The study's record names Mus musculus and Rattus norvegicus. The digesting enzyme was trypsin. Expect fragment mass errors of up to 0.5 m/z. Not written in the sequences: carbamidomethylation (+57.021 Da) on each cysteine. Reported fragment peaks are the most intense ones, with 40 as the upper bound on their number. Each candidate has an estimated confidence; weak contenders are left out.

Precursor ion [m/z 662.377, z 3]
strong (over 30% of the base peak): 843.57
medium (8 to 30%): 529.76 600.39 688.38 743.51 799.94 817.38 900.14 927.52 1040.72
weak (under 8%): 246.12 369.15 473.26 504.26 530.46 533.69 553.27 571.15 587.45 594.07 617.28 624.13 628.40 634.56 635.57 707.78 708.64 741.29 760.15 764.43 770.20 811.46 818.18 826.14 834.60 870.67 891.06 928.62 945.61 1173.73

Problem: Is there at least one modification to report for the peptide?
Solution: No, none.

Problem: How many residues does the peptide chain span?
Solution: The peptide has 18 residues.

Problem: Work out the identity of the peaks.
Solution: 843.57 is y15^2, 529.76 is y9^2, 799.94 is y14^2, 927.52 is b9 or y8-H2O, 743.51 is y13^2, 900.14 is y16^2, 817.38 is y7, 600.39 is y16^3 or y5-NH3, 688.38 is y6, 1040.72 is b10, 707.78 is y12^2, 870.67 is b16^2, 473.26 is y8^2, 587.45 is y10^2, 571.15 is b6, 369.15 is b4-H2O, 246.12 is y2, 617.28 is y5, 504.26 is y4, 891.06 is y16-H2O^2, 945.61 is y8, 553.27 is b6-H2O, 1173.73 is y10

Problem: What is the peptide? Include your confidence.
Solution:
- DAISLAIKDIKEAIEEVK (0.99)

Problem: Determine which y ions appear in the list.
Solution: y2, y4, y5, y6, y7, y8, y9, y10, y12, y13, y14, y15 and y16.

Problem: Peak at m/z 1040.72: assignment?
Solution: That's b10 at m/z 1040.72, in other words the first 10 residues (DAISLAIKDI), charge 1+.